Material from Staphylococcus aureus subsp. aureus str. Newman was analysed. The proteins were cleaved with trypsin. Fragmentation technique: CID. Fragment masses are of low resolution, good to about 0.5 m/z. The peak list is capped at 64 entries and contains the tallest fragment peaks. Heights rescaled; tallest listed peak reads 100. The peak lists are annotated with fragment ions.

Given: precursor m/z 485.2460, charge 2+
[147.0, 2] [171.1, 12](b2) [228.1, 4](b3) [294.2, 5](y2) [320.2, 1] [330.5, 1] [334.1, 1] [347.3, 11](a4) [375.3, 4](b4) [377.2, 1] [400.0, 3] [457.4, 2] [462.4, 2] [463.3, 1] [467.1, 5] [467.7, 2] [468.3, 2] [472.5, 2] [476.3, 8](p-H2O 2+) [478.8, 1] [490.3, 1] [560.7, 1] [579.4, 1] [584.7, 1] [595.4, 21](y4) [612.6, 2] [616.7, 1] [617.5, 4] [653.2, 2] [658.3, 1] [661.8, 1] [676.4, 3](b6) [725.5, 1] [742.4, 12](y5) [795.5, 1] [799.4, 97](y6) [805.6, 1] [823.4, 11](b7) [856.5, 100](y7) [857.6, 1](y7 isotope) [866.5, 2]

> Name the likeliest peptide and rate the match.
1. LGGFDWFK - confident

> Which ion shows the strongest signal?
m/z 856.5 represents y7, namely the last 7 residues (GGFDWFK), charge 1+.

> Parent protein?
Cell division protein FtsA (ftsA, P63764), residues 405 to 412.